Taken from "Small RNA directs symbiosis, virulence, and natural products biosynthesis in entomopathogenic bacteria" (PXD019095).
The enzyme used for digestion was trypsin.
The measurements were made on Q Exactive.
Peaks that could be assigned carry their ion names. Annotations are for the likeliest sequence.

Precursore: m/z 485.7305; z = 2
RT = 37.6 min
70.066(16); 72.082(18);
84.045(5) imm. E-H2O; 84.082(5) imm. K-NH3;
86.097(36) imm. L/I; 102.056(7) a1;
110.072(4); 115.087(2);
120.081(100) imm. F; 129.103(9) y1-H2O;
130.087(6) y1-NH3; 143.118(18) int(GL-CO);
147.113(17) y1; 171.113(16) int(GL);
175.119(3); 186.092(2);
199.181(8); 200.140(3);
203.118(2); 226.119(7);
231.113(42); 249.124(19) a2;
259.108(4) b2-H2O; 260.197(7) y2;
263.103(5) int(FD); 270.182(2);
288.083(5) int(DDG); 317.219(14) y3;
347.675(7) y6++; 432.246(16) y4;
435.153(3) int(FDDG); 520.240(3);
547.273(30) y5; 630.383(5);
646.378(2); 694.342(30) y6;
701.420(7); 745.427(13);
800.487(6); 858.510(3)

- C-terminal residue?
  The residue is lysine (K).

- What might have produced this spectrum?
  * EFFDDGLK, probability 99%

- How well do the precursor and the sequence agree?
  Using the theoretical m/z of 485.7295, one obtains an error of +2.1 ppm.